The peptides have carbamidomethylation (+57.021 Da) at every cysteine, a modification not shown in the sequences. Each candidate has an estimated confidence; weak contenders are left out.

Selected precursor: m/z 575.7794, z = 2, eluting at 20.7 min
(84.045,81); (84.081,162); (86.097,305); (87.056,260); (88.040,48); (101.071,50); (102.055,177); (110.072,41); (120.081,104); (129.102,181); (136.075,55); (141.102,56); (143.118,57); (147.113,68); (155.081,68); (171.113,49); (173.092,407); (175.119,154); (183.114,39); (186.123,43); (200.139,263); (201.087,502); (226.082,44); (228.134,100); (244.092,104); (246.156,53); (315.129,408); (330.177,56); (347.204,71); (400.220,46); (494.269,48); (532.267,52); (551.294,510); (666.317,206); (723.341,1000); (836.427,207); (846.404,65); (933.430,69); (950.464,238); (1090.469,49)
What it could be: {"AENLGDGFTAR": "99%"}
PTMs: none | Elemental formula: C48H75N15O18 | Calculated monoisotopic mass: 1149.5415 Da | Explained intensity: 84% | Backbone bonds with an ion: 9 of 10 | Taxon: Pseudoramibacter alactolyticus | Stretches of unproven order: A1-E2
Fragment annotation: imm(E-H2O) = 84.05 | imm(L/I) = 86.10 | imm(N) = 87.06 | imm(D) = 88.04 | imm(E) = 102.06 | imm(F) = 120.08 | internal LG-CO = 143.12 | internal LG = 171.11 | a2 = 173.09 | y1 = 175.12 | internal NL-CO = 200.14 | b2 = 201.09 | internal EN-H2O = 226.08 | internal NL = 228.13 | internal EN = 244.09 | y2 = 246.16 | b3 = 315.13 | y3-NH3 = 330.18 | y3 = 347.20 | y4 = 494.27 | y5 = 551.29 | y6 = 666.32 | y7 = 723.34 | y8 = 836.43 | y9 = 950.46

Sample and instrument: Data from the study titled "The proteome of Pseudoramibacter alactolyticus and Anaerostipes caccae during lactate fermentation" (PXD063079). Species listed for the study: Anaerostipes caccae and Pseudoramibacter alactolyticus. Sample details: material: cells; time: mid-exponential phase. The enzyme used for digestion was trypsin. The instrument was Q Exactive, and the fragmentation method was HCD.